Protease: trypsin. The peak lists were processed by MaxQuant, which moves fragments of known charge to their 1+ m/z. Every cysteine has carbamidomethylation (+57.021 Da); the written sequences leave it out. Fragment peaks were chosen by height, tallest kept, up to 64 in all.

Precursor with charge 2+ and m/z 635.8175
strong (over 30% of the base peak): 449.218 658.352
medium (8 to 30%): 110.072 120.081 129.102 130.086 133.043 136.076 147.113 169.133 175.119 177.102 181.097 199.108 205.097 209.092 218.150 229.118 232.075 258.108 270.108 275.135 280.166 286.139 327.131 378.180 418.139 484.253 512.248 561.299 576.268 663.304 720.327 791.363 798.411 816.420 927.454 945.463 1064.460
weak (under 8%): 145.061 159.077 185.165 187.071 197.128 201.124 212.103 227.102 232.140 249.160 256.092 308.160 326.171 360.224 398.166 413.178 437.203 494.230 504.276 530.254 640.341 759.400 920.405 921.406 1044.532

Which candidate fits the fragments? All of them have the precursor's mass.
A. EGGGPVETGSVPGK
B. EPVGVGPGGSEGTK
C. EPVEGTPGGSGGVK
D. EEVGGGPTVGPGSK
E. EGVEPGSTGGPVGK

Final answer: C, EPVEGTPGGSGGVK. Counting the matched b and y ions gives 3 for A, 5 for B, 11 for C, 1 for D and 4 for E.

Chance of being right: 99%
Assignments:
m/z 658.352: y(8)
m/z 816.420: y(10)
m/z 129.102: y(1)-H2O
m/z 209.092: b(2)-H2O
m/z 147.113: y(1)
m/z 945.463: y(11)
m/z 798.411: y(10)-H2O
m/z 561.299: y(7)
m/z 286.139: internal VEG
m/z 927.454: y(11)-H2O
m/z 199.108: a(2)
m/z 130.086: y(1)-NH3
m/z 759.400: y(9)
m/z 360.224: y(4)
m/z 212.103: internal PGG
m/z 504.276: y(6)
m/z 1044.532: y(12)
m/z 308.160: b(3)-H2O
m/z 326.171: b(3)
m/z 413.178: internal PGGSGG
m/z 640.341: y(8)-H2O
m/z 437.203: b(4)-H2O
m/z 227.102: b(2)